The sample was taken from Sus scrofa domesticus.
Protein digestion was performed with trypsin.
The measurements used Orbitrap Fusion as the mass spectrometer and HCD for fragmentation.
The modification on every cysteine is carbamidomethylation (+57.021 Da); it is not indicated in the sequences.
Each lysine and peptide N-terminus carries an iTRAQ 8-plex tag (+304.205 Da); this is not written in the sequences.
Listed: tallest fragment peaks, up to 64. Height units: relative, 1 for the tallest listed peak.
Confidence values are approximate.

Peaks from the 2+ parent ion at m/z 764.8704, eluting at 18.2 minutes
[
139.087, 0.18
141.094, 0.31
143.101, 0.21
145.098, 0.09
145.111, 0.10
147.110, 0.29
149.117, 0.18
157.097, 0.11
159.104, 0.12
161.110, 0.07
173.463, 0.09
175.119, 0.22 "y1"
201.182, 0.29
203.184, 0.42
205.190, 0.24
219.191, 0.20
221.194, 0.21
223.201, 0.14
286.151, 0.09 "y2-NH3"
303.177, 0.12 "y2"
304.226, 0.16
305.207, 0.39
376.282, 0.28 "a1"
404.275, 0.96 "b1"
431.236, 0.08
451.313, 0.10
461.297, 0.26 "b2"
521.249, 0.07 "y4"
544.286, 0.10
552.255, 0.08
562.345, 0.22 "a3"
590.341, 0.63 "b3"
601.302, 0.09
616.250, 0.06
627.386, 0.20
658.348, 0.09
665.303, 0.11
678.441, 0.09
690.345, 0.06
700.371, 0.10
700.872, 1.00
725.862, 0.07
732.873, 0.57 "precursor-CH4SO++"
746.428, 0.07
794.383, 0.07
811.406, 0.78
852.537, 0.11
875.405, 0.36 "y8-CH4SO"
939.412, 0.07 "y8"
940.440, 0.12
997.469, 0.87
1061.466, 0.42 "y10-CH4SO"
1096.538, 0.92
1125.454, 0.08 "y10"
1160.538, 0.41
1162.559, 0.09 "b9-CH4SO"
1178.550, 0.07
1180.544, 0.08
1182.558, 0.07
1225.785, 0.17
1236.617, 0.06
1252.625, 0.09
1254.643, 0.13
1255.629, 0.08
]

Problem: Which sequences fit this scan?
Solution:
* VGEPSM(+15.99)SAM(+15.99)QR (99%)

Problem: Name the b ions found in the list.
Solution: b1, b2 and b3.

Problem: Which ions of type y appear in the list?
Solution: y1, y2, y4, y8 and y10.